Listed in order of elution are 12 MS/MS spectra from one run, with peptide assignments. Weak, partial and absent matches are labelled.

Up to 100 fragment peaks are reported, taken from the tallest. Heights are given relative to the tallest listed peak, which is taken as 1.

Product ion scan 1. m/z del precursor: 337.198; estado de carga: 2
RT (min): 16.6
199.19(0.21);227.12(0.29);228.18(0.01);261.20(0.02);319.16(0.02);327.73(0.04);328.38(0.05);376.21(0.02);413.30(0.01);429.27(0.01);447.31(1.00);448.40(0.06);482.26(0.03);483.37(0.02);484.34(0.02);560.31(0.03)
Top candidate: LIADGGK 90%
Chemical formula: C29H52N8O10
Fragment matches:
261.20 y3
447.31 y5
560.31 y6
227.12 b2
413.30 b4
429.27 y5-H2O
199.19 a2
328.38 precursor-H2O++
448.40 y5 isotope

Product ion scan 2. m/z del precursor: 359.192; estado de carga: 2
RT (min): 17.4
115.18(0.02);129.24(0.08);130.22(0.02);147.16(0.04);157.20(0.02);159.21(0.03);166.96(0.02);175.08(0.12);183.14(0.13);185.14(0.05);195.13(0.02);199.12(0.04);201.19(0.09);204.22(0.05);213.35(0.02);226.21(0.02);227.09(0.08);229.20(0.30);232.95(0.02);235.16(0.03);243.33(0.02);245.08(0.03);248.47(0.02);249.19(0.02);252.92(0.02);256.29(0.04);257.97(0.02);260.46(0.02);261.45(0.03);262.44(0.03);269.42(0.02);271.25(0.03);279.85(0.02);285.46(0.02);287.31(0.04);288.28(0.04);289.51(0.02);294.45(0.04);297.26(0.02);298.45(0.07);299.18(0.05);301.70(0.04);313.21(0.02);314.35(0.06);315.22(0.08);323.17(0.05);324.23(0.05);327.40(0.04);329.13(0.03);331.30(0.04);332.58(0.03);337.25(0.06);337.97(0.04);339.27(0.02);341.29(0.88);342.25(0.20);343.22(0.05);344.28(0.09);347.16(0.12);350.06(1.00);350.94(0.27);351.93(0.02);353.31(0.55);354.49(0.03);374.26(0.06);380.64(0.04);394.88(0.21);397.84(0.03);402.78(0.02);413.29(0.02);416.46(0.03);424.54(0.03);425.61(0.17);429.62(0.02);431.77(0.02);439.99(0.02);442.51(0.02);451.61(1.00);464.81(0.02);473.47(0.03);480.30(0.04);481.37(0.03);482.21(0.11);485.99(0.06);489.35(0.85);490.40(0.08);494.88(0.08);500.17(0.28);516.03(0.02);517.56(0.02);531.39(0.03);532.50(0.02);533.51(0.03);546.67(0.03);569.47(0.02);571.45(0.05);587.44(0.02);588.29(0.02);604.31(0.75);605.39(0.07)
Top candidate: not identified

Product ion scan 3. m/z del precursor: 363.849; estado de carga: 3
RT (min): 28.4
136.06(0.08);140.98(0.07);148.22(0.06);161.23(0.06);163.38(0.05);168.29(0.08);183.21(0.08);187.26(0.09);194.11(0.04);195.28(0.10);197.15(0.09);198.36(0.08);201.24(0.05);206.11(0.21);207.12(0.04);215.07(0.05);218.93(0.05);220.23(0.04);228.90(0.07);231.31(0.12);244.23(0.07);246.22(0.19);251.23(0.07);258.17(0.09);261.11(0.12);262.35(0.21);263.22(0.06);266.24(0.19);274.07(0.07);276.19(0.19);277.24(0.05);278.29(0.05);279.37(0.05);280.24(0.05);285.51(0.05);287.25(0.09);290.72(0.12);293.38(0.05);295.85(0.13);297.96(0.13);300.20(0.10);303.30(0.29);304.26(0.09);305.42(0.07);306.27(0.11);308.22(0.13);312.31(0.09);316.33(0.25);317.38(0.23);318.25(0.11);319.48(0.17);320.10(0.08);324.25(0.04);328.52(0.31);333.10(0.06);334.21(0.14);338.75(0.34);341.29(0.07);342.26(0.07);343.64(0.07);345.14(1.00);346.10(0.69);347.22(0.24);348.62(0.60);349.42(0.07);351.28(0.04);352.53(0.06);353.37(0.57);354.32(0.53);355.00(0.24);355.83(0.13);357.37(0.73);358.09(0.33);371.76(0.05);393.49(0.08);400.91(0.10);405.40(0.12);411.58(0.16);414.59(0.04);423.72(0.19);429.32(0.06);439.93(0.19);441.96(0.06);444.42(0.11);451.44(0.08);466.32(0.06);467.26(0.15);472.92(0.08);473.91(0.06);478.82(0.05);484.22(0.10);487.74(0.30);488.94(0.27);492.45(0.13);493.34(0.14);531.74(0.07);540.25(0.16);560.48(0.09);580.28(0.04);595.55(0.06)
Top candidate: none found

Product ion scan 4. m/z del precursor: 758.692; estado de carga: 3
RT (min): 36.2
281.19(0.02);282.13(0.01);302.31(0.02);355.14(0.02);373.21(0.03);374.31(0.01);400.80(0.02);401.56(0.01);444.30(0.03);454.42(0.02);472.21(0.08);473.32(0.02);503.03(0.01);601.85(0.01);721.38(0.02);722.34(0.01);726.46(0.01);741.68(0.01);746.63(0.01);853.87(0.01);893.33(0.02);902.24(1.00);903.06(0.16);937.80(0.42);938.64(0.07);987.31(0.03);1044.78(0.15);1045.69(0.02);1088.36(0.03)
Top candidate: VSDVAPYTDGSTPSGSSAYEKR 90%
Chemical formula: C96H148N26O38
Fragment matches:
902.24 y17++
937.80 y18++
1044.78 y20++
1088.36 y21++
472.21 b5
373.21 a4
444.30 a5
473.32 b5 isotope

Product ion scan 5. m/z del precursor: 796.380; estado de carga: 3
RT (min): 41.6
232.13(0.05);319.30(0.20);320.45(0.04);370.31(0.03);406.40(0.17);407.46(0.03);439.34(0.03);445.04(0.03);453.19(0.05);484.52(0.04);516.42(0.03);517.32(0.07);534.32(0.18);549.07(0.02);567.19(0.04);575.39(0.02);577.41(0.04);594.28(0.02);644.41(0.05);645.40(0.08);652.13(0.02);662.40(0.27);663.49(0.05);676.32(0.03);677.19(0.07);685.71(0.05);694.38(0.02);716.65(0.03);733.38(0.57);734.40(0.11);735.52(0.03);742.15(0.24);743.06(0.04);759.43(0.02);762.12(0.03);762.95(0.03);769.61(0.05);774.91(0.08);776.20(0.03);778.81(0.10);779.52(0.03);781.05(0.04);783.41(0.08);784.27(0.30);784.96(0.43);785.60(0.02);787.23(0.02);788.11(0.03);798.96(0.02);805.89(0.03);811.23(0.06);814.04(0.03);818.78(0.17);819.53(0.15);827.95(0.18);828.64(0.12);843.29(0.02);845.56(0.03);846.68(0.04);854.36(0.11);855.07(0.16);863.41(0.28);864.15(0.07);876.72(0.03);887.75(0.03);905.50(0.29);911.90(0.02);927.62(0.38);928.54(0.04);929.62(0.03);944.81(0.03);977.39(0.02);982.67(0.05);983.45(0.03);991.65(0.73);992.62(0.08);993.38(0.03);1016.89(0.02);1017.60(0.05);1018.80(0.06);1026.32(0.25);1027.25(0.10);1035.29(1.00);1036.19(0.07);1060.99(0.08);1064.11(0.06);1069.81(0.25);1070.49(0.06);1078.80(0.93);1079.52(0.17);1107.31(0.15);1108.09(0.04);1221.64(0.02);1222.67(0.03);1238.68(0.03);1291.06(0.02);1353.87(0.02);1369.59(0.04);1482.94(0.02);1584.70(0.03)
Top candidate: FNTTDNKNDVGYITAAQQSSGR 98%
Chemical formula: C99H155N31O38
Fragment matches:
232.13 y2
319.30 y3
406.40 y4
534.32 y5
662.40 y6
733.38 y7
905.50 y9
1238.68 y12
784.27 y15++
1369.59 b12
742.15 b13++
827.95 b15++
863.41 b16++
927.62 b17++
991.65 b18++
1035.29 b19++
1078.80 b20++
1107.31 b21++
517.32 y5-NH3
644.41 y6-H2O
645.40 y6-NH3
1221.64 y12-NH3
774.91 y15-H2O++
854.36 b16-H2O++
1026.32 b19-H2O++
1069.81 b20-H2O++
407.46 y4 isotope
663.49 y6 isotope
734.40 y7 isotope

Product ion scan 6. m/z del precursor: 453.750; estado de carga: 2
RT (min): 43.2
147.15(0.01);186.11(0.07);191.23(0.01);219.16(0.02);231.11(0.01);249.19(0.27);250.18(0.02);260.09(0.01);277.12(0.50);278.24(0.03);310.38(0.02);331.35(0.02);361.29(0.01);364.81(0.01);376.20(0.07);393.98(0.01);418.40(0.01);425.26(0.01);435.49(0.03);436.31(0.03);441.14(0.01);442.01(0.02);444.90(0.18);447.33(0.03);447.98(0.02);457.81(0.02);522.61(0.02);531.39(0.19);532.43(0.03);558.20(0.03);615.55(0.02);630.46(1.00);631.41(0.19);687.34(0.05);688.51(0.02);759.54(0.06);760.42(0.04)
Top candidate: FEVAEAIK 99%
Chemical formula: C42H67N9O13
Fragment matches:
147.15 y1
331.35 y3
531.39 y5
630.46 y6
759.54 y7
277.12 b2
376.20 b3
447.33 b4
760.42 b7
558.20 b5-H2O
249.19 a2
444.90 precursor-H2O++
532.43 y5 isotope
631.41 y6 isotope

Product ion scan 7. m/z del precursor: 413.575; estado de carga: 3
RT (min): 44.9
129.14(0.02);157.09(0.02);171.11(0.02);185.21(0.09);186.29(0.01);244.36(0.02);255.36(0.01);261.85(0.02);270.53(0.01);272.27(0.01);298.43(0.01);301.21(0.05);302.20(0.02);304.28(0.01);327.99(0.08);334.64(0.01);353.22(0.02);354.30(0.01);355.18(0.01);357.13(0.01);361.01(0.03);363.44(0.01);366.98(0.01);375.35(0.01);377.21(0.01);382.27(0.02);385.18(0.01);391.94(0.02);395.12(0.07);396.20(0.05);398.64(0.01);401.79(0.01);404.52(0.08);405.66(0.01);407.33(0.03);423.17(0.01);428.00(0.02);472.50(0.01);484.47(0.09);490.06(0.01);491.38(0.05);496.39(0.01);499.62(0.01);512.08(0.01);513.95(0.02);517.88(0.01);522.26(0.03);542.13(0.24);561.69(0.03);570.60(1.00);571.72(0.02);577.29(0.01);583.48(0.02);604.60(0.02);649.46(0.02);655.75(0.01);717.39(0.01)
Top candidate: VGDIHLISVSAK 95%
Chemical formula: C55H95N15O17
Fragment matches:
404.52 y4
491.38 y5
604.60 y6
428.00 y8++
484.47 y9++
542.13 y10++
570.60 y11++
522.26 b5
405.66 y4 isotope

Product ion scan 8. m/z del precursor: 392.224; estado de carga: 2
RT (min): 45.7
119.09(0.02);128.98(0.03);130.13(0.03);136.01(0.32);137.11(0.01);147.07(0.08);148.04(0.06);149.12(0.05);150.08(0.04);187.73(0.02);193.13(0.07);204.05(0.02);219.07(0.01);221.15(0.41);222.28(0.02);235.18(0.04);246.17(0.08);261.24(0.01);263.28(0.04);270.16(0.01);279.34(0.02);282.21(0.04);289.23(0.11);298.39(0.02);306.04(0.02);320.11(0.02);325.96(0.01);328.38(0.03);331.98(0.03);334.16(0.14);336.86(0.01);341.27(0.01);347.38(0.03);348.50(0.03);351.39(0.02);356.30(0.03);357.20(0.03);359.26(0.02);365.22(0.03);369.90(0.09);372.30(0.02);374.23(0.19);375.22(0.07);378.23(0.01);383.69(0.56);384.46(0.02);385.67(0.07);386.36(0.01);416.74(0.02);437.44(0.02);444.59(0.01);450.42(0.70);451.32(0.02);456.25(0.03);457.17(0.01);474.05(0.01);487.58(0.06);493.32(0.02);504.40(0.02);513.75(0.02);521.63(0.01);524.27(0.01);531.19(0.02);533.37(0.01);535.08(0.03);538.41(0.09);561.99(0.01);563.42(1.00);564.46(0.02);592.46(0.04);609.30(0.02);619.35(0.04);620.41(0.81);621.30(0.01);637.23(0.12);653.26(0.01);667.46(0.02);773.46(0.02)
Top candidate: YGLGFVK 80%
Fragment matches:
147.07 y1
246.17 y2
450.42 y4
563.42 y5
282.21 y5++
620.41 y6
221.15 b2
334.16 b3
538.41 b5
637.23 b6
130.13 y1-NH3
374.23 b4-NH3
619.35 b6-H2O
193.13 a2
451.32 y4 isotope
564.46 y5 isotope
621.30 y6 isotope

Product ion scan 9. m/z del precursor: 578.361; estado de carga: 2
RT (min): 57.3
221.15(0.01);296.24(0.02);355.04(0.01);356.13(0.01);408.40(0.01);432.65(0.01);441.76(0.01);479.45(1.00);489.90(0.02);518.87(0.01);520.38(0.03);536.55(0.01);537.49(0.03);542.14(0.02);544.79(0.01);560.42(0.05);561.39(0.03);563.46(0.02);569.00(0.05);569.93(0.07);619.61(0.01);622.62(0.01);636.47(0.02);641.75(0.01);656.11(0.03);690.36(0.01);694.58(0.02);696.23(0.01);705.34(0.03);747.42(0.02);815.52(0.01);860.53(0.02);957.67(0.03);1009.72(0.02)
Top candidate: VVPQLVPYIK 70%
Fragment matches:
957.67 y8
479.45 y8++
296.24 b3
537.49 b5
636.47 b6

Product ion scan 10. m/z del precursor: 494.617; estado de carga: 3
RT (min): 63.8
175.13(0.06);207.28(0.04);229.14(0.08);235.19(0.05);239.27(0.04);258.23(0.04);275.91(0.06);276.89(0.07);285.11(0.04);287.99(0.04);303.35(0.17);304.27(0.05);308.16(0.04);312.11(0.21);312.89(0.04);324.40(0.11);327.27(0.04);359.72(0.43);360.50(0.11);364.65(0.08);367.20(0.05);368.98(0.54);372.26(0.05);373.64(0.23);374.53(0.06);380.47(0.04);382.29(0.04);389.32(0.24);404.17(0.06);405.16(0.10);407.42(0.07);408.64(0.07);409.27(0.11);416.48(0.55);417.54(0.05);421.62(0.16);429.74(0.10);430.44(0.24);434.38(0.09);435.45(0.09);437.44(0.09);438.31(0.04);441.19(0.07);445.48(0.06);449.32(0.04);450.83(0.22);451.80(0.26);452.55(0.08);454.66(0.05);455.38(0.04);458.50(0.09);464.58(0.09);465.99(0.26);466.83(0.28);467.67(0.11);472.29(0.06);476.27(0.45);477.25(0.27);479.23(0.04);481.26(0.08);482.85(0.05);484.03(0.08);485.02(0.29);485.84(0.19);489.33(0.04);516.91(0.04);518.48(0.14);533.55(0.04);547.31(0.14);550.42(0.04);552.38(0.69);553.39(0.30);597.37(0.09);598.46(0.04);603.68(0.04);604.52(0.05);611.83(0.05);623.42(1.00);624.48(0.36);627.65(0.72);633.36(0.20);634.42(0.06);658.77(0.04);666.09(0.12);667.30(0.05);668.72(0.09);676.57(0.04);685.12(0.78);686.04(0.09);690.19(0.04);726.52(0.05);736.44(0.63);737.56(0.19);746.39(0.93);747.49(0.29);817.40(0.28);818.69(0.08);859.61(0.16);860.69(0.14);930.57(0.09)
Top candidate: IDLHAPVIAYIEK 99%
Chemical formula: C70H112N16O19
Fragment matches:
389.32 y3
552.38 y4
623.42 y5
736.44 y6
368.98 y6++
466.83 y8++
627.65 y11++
685.12 y12++
229.14 b2
479.23 b4
550.42 b5
324.40 b6++
746.39 b7
859.61 b8
430.44 b8++
930.57 b9
465.99 b9++
547.31 b10++
668.72 b12++
258.23 y2-H2O
372.26 y3-NH3
553.39 y4 isotope
624.48 y5 isotope
737.56 y6 isotope
747.49 b7 isotope

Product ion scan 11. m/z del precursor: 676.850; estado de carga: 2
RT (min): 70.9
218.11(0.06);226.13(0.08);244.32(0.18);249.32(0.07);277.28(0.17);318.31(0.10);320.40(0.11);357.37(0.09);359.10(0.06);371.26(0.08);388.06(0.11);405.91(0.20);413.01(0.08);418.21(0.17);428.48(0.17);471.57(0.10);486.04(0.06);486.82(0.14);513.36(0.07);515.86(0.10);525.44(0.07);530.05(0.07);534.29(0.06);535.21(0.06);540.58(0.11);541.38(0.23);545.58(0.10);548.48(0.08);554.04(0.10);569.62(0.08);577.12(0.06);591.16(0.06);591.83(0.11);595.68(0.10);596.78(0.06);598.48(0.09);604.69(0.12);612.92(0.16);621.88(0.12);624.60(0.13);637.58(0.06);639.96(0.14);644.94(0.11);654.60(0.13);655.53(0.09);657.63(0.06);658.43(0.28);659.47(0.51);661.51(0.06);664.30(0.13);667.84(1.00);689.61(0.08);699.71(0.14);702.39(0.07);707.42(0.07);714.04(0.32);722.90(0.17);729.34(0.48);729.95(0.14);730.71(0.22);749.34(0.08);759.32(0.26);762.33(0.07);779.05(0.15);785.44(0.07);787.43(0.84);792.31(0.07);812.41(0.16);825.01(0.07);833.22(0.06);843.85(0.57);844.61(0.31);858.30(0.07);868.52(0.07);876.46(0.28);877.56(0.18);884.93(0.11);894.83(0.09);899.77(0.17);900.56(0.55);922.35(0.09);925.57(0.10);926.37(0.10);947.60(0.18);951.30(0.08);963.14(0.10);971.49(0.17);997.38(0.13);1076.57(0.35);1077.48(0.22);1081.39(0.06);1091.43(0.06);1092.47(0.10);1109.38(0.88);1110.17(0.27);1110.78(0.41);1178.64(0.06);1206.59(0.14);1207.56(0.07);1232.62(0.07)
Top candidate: LYEAFGWEIPK 99%
Chemical formula: C67H93N13O17
Fragment matches:
244.32 y2
357.37 y3
729.34 y6
876.46 y7
947.60 y8
1076.57 y9
277.28 b2
1109.38 b9
1206.59 b10
226.13 y2-H2O
388.06 b3-H2O
1091.43 b9-H2O
249.32 a2
1178.64 a10
667.84 precursor-H2O++
877.56 y7 isotope
1077.48 y9 isotope
1207.56 b10 isotope

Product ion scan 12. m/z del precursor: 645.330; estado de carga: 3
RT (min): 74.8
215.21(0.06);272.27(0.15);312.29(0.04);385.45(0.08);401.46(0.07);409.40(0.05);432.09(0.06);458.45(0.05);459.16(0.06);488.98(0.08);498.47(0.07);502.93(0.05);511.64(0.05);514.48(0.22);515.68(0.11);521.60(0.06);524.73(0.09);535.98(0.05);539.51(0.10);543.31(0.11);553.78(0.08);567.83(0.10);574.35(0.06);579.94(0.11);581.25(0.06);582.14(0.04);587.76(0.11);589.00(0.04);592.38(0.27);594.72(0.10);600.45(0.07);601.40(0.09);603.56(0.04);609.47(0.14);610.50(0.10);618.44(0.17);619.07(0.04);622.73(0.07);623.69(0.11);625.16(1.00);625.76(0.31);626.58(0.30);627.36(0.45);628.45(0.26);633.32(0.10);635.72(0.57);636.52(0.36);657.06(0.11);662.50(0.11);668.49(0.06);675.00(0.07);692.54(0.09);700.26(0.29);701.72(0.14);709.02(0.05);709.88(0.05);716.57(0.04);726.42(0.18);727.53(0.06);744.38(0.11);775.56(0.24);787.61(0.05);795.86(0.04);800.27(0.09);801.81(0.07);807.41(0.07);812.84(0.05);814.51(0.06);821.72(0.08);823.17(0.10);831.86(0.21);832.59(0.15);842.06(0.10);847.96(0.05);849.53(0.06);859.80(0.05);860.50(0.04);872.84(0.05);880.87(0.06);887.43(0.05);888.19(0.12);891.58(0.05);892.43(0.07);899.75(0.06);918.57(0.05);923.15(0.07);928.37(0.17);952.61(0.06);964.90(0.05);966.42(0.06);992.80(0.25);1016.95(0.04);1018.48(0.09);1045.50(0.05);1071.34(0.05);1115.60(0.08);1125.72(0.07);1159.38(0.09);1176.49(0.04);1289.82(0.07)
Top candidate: AAGANLEYEVGTMIEIPR 99%
Chemical formula: C84H136N22O28S
Fragment matches:
272.27 y2
514.48 y4
832.59 y14++
498.47 b6
1018.48 b10
1176.49 b12
831.86 b16++
579.94 b12-H2O++
823.17 b16-H2O++
609.47 y5-H2O or b7-H2O
627.36 y5 or b7
775.56 y13++ or b15++

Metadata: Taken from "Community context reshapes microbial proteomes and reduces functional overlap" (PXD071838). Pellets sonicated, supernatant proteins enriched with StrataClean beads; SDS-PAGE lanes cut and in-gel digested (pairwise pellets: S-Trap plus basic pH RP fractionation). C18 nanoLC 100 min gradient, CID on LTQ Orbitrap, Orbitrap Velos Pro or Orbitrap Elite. The proteins had been digested by trypsin. Fragmentation was carried out by CID. Fragment masses are of low resolution, good to about 0.5 m/z.